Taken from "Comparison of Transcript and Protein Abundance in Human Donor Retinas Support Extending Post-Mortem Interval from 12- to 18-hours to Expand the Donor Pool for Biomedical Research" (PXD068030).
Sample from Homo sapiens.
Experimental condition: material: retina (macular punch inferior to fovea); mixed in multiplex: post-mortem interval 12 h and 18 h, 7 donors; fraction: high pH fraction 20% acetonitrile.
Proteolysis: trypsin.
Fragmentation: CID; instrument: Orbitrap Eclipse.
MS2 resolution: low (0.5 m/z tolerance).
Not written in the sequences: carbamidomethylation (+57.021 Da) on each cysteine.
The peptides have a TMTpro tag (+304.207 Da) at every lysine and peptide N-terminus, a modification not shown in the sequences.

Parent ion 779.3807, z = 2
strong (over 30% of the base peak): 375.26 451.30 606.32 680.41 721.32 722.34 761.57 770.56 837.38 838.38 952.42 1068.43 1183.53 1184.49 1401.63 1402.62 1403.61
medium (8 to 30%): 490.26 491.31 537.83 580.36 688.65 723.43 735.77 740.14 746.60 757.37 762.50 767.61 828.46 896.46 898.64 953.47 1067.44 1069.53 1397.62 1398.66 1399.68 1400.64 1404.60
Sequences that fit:
* WN[Deamidated]DFAEDSLR	firm, 99%
PTMs: deamidation on N2; Mass error: +2.4 ppm; Explained intensity: 51%; Bond coverage: 5 of 9; Organism: Homo sapiens; Precursor neutral mass: 1556.747 Da; Order not shown by the fragments: F4-E6, S8-R10
Assigned peaks:
375.26 → y3
490.26 → y4
491.31 → b1
606.32 → b2
721.32 → b3
722.34 → b3 isotope
770.56 → p-H2O++
837.38 → y7
838.38 → y7 isotope
952.42 → y8
953.47 → y8 isotope
1067.44 → y9
1068.43 → b6
1069.53 → b6 isotope
1183.53 → b7
1184.49 → b7 isotope